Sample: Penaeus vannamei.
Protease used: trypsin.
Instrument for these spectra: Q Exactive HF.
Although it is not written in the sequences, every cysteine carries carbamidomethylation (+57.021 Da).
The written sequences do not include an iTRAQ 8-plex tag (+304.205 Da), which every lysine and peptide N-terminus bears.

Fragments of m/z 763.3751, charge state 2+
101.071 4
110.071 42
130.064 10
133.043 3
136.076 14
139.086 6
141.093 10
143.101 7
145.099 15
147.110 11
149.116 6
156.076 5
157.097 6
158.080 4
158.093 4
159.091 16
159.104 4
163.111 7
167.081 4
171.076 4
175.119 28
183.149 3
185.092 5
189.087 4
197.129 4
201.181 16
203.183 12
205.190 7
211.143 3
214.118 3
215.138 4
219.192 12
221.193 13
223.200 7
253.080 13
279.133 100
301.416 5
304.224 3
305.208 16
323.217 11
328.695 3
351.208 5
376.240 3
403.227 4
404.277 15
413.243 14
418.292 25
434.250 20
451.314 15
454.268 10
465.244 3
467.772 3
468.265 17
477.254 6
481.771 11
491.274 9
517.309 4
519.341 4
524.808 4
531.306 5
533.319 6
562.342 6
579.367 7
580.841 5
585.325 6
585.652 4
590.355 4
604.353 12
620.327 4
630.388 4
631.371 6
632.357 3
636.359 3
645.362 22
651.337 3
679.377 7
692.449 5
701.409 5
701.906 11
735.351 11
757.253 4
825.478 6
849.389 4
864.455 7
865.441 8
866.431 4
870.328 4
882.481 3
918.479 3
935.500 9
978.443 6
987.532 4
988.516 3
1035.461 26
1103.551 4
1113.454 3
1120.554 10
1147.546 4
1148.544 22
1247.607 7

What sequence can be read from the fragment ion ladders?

In neutral form, the 2+ precursor at m/z 763.3751 has a mass of 1524.736 Da.

b ladder (N-terminus first), start = proton (1.007):
b1 434.250: +433.243 = E with the terminal +304.21
b2 620.327: +186.077 = W
b3 735.351: +115.024 = D
b4 849.389: +114.038 = N
b5 978.443: +129.054 = E
b6 1035.461: +57.018 = G
b7 1148.544: +113.083 = L/I
b8 1247.607: +99.063 = V
Remaining mass between the last b ion and MH+ - H2O: 260.13 = a gap that may be L/I + M(+15.99), or P + Y (this step gives no order)

What the steps support is EWDNEGLV[gap 260.13]; they leave the rest open. L is written for L/I.

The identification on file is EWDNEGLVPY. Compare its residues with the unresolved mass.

260.13 Da is PY, whose residues add up to 260.116.
The peptide's calculated mass is 1524.740 Da.

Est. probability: 99%
Marked peaks: 279.133 y2+, 1035.461 b6+, 1148.544 b7+, 434.250 b1+, 159.091 Imm-W, 305.208 tag ion, 136.076 Imm-Y, 735.351 b3+, 491.274 y4+, 1247.607 b8+, 978.443 b5+, 620.327 b2+, 849.389 b4+